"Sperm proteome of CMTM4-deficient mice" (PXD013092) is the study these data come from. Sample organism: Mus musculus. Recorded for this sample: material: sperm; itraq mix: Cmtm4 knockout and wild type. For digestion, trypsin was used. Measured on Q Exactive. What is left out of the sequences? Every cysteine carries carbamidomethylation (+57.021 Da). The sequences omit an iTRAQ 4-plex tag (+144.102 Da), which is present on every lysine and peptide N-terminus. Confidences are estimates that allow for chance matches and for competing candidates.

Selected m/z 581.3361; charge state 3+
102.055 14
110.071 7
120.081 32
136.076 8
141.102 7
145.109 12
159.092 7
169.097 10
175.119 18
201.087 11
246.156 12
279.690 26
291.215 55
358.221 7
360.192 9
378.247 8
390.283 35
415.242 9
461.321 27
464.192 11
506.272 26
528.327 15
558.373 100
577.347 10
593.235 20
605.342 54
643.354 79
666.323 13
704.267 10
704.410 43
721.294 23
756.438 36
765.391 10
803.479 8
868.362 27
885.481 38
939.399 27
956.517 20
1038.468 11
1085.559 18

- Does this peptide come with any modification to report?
  No, none to report.

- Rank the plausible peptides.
  NVGLDIEAEVPAVK
Confidence: 99%

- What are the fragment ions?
  102.055 is imm E | 141.102 is internal PA-CO | 145.109 is intact tag | 169.097 is internal PA | 201.087 is internal EA | 279.690 is y4++ | 291.215 is y1 | 358.221 is b2 | 390.283 is y2 | 415.242 is b3 | 461.321 is y3 | 528.327 is b4 | 558.373 is y4 | 643.354 is b5 | 756.438 is b6 | 885.481 is b7 | 956.517 is b8 | 1085.559 is b9

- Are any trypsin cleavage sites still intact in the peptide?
  It has none.